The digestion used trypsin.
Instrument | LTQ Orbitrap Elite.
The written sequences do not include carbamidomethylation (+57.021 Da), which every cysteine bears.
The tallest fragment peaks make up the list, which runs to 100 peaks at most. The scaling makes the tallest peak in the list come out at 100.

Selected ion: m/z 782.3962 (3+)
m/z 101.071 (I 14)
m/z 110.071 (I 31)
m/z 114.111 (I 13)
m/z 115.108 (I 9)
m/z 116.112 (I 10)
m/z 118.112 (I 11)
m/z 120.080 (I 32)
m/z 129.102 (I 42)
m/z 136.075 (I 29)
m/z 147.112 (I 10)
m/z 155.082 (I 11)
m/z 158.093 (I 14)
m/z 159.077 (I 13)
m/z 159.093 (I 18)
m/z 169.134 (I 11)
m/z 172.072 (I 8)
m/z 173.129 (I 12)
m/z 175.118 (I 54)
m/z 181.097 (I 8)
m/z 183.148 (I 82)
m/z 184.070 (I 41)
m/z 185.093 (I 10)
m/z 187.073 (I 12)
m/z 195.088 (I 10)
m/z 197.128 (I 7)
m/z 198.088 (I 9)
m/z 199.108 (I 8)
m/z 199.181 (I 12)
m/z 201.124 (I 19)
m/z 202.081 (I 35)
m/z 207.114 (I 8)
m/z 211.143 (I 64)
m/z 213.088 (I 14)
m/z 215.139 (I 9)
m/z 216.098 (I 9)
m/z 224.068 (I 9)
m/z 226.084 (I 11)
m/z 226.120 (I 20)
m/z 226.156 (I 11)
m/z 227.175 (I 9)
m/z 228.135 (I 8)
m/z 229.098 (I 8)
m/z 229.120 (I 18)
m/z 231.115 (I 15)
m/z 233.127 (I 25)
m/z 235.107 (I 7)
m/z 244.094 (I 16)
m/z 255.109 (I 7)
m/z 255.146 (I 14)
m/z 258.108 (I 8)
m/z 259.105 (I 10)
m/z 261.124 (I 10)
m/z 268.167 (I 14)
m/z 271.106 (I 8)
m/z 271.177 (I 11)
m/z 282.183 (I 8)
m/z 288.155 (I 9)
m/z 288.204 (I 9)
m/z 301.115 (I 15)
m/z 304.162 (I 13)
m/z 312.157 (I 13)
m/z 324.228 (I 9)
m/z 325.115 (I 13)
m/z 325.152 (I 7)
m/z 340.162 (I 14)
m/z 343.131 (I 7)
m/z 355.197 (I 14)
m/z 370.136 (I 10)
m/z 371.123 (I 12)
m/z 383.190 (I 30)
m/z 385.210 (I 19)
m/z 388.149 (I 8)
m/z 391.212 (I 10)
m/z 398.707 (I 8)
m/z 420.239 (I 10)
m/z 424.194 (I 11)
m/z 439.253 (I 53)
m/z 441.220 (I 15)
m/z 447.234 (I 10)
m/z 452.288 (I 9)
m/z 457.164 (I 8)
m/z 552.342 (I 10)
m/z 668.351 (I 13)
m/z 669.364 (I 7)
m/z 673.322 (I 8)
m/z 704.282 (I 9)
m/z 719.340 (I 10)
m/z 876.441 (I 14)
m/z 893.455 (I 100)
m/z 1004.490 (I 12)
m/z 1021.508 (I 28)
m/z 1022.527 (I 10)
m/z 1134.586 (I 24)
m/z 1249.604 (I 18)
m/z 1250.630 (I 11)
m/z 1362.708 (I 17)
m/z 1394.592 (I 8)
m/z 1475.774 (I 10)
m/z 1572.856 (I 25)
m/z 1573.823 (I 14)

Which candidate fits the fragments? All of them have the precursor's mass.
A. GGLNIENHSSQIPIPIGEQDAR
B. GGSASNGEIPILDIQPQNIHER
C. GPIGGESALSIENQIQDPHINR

Answer: B
Matched ions (b and y): 4 for A, 14 for B and 3 for C.

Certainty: 0.99
Peak annotations: 101.071 is imm. Q, 110.071 is imm. H, 158.093 is y_1-NH3, 175.118 is y_1, 184.070 is b_3-H2O, 198.088 is int GSA-H2O, 202.081 is b_3, 216.098 is int GSA, 255.109 is b_4-H2O, 259.105 is int SNG, 301.115 is int NGE, 304.162 is y_2, 324.228 is int IPI, 340.162 is int PQN, 398.707 is y_6^2+, 424.194 is y_3-NH3, 439.253 is int PILD, 441.220 is y_3, 447.234 is y_7^2+, 457.164 is b_6-NH3, 668.351 is y_5, 719.340 is int PQNIHE, 876.441 is y_7-NH3, 893.455 is y_7, 1004.490 is y_8-NH3, 1021.508 is y_8, 1134.586 is y_9, 1249.604 is y_10, 1362.708 is y_11, 1475.774 is y_12, 1572.856 is y_13